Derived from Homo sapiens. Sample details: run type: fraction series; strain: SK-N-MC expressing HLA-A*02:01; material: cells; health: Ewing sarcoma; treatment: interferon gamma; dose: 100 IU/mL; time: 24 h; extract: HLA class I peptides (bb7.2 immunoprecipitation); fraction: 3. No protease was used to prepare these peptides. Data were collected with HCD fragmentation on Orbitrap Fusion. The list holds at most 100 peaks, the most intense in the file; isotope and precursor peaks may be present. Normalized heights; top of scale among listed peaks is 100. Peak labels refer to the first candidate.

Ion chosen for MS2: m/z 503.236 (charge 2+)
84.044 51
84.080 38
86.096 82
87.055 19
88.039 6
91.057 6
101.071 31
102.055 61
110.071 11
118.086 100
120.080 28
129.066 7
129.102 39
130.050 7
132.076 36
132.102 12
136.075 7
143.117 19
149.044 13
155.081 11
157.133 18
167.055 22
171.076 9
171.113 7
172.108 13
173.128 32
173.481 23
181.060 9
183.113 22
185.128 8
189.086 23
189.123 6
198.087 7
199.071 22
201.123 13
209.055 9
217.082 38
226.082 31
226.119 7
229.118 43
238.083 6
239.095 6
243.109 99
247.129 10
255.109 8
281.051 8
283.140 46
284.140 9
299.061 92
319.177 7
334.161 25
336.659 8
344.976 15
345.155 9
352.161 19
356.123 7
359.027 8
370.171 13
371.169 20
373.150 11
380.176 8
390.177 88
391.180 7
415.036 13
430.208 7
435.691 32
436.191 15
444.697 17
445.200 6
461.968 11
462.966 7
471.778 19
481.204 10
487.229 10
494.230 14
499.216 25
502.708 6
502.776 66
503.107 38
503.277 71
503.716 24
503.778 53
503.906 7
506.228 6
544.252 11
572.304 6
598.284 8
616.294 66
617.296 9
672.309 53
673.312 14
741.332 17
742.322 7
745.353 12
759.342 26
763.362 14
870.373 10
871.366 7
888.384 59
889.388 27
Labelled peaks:
imm(E-H2O)	84.044
a1	87.055
imm(Q)	101.071
imm(E)	102.055
y1	118.086
imm(F)	120.080
b2-NH3	226.082
y2-H2O	229.118
b2	243.109
y2	247.129
internal PGQ	283.140
y3	334.161
internal PGQS	370.171
b3-NH3	373.150
b3	390.177
b3 M+1	391.180
internal QFPG	430.208
b4	487.229
precursor-H2O++	494.230
internal PGQSE	499.216
b5	544.252
y6-H2O	598.284
y6	616.294
y6 M+1	617.296
b6	672.309
b6 M+1	673.312
b7-H2O	741.332
b7-NH3	742.322
y7-H2O	745.353
b7	759.342
y7	763.362
b8-H2O	870.373
b8-NH3	871.366
b8	888.384
b8 M+1	889.388
Interpretation: NQFPGQSEV, confident, 99%
Formula: C43H64N12O16 | Theoretical neutral mass: 1004.4563 Da | Cleavages seen: 7 of 8 | From protein: Zinc fingers and homeoboxes protein 3 (ZHX3, Q9H4I2) | Location: 516-524 | Protein's organism: Homo sapiens | Precursor neutral mass: 1004.457 Da | Order not fixed by the main ion series: N1-Q2